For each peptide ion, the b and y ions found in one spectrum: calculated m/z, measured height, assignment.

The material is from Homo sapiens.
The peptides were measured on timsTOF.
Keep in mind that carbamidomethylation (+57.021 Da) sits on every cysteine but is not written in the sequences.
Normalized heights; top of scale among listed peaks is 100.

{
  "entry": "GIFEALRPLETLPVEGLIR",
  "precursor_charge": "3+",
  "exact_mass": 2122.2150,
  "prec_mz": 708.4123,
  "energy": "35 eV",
  "peak_list": {"392.240": [25, "y7++"], "442.753": [19, "b8++"], "447.224": [17, "b4"], "458.309": [15, "y4"], "499.295": [30, "b9++"], "499.306": [18, "y9++"], "518.261": [14, "b5"], "563.816": [17, "b10++"], "587.351": [37, "y5"], "614.340": [16, "b11++"], "631.345": [19, "b6"], "668.895": [26, "y12++"], "670.882": [7, "b12++"], "686.420": [15, "y6"], "746.946": [38, "y13++"], "783.472": [100, "y7"], "787.446": [18, "b7"], "803.488": [21, "y14++"], "839.007": [25, "y15++"], "884.499": [16, "b8"], "896.556": [20, "y8"], "903.528": [28, "y16++"], "977.062": [32, "y17++"], "997.583": [14, "b9"], "997.604": [23, "y9"], "1126.625": [7, "b10"], "1126.647": [14, "y10"], "1227.673": [8, "b11"], "1336.783": [14, "y12"], "1340.757": [18, "b12"]}
}

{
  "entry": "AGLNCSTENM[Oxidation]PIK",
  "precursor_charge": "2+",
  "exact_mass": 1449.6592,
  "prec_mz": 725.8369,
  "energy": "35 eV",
  "peak_list": {"260.197": [35, "y2"], "356.193": [55, "b4"], "357.250": [100, "y3"], "504.285": [64, "y4"], "516.224": [39, "b5"], "603.255": [40, "b6"], "618.328": [79, "y5"], "747.371": [65, "y6"], "833.346": [63, "b8"], "848.418": [53, "y7"], "935.450": [38, "y8"], "947.389": [33, "b9"], "1094.424": [37, "b10"], "1095.481": [42, "y9"], "1209.524": [39, "y10"]}
}

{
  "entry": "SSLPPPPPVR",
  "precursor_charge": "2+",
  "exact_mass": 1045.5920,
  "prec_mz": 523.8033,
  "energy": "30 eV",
  "peak_list": {"385.208": [9, "b4"], "468.293": [16, "y4"], "482.261": [13, "b5"], "565.346": [100, "y5"], "579.314": [20, "b6"], "662.398": [64, "y6"], "676.366": [9, "b7"], "759.451": [72, "y7"], "773.419": [11, "b8"], "872.535": [7, "y8"]}
}

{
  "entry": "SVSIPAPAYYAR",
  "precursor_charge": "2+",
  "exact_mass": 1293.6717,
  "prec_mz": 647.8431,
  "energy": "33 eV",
  "peak_list": {"274.140": [19, "b3"], "387.224": [85, "b4"], "409.219": [17, "y3"], "572.283": [22, "y4"], "643.320": [8, "y5"], "740.373": [26, "y6"], "811.410": [16, "y7"], "908.462": [100, "y8"], "1021.547": [24, "y9"], "1108.579": [22, "y10"]}
}

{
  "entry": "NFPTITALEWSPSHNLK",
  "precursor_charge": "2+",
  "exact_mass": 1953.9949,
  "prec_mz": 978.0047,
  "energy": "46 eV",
  "peak_list": {"359.171": [41, "b3"], "374.240": [78, "y3"], "460.219": [40, "b4"], "511.299": [78, "y4"], "573.303": [65, "b5"], "674.351": [78, "b6"], "695.383": [100, "y6"], "745.388": [29, "b7"], "782.416": [83, "y7"], "858.472": [29, "b8"], "968.495": [92, "y8"], "987.515": [28, "b9"], "1097.537": [24, "y9"], "1173.594": [26, "b10"], "1210.621": [38, "y10"], "1281.659": [54, "y11"], "1382.706": [35, "y12"], "1596.838": [23, "y14"], "1693.891": [36, "y15"]}
}

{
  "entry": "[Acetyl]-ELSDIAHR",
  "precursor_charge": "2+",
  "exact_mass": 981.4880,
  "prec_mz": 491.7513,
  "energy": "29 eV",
  "peak_list": {"285.145": [15, "b2"], "312.178": [32, "y2"], "372.177": [16, "b3"], "383.215": [29, "y3"], "487.203": [25, "b4"], "496.299": [17, "y4"], "600.288": [11, "b5"], "611.326": [37, "y5"], "698.358": [100, "y6"], "811.442": [19, "y7"]}
}

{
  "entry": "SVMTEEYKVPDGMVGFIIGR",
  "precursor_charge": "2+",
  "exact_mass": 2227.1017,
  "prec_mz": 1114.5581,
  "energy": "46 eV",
  "peak_list": {"345.224": [100, "y3"], "662.398": [42, "y6"], "677.281": [40, "b6"], "949.529": [38, "y9"], "968.439": [49, "b8"], "1067.508": [39, "b9"], "1161.609": [77, "y11"], "1260.677": [52, "y12"], "1279.588": [86, "b11"], "1566.718": [32, "b14"]}
}

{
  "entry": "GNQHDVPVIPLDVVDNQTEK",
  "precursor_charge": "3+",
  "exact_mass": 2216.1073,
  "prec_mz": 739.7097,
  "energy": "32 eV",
  "peak_list": {"374.672": [18, "b7++"], "424.206": [25, "b8++"], "466.738": [18, "y8++"], "480.749": [20, "b9++"], "529.275": [18, "b10++"], "619.305": [21, "y5"], "629.320": [100, "y11++"], "651.284": [26, "b6"], "692.865": [21, "b13++"], "734.332": [22, "y6"], "742.399": [10, "b14++"], "748.337": [13, "b7"], "783.922": [23, "y14++"], "799.912": [14, "b15++"], "833.400": [11, "y7"], "847.406": [35, "b8"], "932.468": [5, "y8"], "960.490": [34, "b9"], "1047.495": [9, "y9"], "1057.542": [20, "b10"], "1160.579": [22, "y10"], "1170.627": [5, "b11"], "1257.632": [12, "y11"], "1285.654": [8, "b12"]}
}

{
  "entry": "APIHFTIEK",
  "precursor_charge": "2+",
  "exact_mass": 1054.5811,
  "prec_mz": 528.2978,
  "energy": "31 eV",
  "peak_list": {"276.155": [43, "y2"], "282.181": [44, "b3"], "389.239": [34, "y3"], "419.240": [31, "b4"], "490.287": [16, "y4"], "566.309": [24, "b5"], "637.356": [47, "y5"], "667.356": [52, "b6"], "774.414": [100, "y6"], "780.440": [16, "b7"], "887.499": [30, "y7"], "909.483": [28, "b8"], "984.551": [25, "y8"]}
}

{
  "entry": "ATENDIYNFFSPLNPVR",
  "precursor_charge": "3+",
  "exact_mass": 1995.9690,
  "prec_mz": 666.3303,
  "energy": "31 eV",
  "peak_list": {"348.214": [31, "y6++"], "371.240": [17, "y3"], "391.730": [9, "y7++"], "416.178": [9, "b4"], "465.264": [19, "y8++"], "485.283": [31, "y4"], "531.205": [23, "b5"], "538.798": [26, "y9++"], "598.367": [19, "y5"], "644.289": [25, "b6"], "695.420": [100, "y6"], "782.452": [36, "y7"], "807.352": [13, "b7"], "912.949": [15, "y15++"], "921.395": [19, "b8"], "929.520": [39, "y8"], "1068.463": [20, "b9"], "1076.589": [30, "y9"], "1215.532": [15, "b10"]}
}

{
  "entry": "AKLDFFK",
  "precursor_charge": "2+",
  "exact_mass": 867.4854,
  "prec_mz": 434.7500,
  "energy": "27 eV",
  "peak_list": {"294.181": [14, "y2"], "313.223": [18, "b3"], "428.250": [14, "b4"], "441.250": [23, "y3"], "556.277": [17, "y4"], "575.319": [22, "b5"], "669.361": [100, "y5"], "722.387": [14, "b6"], "797.456": [23, "y6"]}
}